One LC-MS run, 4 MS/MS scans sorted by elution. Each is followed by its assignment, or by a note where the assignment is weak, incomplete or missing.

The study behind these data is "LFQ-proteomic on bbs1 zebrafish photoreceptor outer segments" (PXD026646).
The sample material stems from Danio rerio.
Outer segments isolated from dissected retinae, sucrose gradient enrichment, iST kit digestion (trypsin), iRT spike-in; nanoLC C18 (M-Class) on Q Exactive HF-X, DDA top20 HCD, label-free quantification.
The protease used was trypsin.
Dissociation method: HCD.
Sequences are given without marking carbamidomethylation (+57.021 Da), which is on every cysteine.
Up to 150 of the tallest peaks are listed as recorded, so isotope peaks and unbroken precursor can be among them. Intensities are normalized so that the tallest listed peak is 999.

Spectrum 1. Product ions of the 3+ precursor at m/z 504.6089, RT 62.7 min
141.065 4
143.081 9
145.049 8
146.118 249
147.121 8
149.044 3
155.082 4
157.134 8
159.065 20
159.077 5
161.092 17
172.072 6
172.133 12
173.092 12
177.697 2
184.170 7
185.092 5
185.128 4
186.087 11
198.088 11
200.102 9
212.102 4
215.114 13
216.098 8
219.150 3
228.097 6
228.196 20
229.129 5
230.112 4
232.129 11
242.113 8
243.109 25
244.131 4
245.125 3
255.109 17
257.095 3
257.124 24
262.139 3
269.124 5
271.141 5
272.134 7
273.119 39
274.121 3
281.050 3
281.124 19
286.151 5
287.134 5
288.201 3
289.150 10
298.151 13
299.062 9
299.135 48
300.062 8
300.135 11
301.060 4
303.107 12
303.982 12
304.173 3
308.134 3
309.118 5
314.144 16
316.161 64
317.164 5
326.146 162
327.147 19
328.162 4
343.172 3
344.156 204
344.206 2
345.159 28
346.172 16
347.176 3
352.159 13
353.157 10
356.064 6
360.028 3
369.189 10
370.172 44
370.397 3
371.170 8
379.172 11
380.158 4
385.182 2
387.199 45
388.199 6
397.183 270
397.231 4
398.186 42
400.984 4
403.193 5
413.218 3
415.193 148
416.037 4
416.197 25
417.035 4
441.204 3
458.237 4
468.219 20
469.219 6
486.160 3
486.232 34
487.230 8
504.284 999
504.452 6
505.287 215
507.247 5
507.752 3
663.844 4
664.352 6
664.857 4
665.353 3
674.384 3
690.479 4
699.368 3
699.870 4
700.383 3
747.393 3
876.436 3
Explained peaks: nothing assigned
Top hit: no confident match

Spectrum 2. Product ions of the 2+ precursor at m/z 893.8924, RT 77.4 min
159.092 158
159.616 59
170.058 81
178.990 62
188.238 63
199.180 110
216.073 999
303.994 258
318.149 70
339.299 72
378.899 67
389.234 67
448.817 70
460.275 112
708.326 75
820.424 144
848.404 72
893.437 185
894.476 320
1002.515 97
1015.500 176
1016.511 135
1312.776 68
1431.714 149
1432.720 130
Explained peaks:
y3 +LEK	389.234
y4 +A	460.275
y7 +SSW	820.424
immonium W	159.092
Top hit: WDNDGGSSFSSWALEK as its M+1 isotope
Est. probability: 60%
Alternatives: n/a

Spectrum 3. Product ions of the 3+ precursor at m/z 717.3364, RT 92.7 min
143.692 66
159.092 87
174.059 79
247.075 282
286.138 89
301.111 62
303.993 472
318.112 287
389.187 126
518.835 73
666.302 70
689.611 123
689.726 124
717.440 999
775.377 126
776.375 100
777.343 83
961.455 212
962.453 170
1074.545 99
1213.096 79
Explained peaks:
y6	775.377
y7 +W	961.455
y8 +L	1074.545
b2 +MD	247.075
b3 +A	318.112
int. DAV	286.138
immonium W	159.092
y6+i	776.375
y7+i	962.453
Top hit: MDAVVEDSDLLWTDFHQK as its M+1 isotope
Est. probability: 90%
Alternatives: n/a

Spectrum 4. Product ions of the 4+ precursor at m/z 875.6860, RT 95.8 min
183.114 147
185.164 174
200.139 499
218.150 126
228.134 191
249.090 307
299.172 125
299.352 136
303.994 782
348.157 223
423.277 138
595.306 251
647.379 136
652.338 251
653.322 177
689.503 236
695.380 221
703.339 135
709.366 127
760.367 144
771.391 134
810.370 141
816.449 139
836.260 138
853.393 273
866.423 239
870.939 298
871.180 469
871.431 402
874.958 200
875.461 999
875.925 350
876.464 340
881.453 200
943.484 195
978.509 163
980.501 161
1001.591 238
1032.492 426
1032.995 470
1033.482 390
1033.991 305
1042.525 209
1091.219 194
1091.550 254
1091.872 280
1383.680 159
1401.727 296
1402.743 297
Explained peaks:
y8	943.484
y9 +V	1042.525
y10^2 +F	595.306
y12^2 +SE	703.339
y13^2 +N	760.367
y14^2 +W	853.393
y17^2 +PFN	1032.492
b2 +QV	228.134
b11-H2O^2	652.338
b12-NH3^2	709.366
a2	200.139
parent-NH3^4	870.939
y17^2+i	1032.995
Top hit: QVFTQTTIHQHIPFNWNSEFVQLHFGADR as its M+2 isotope
Est. probability: 90%
Alternatives: n/a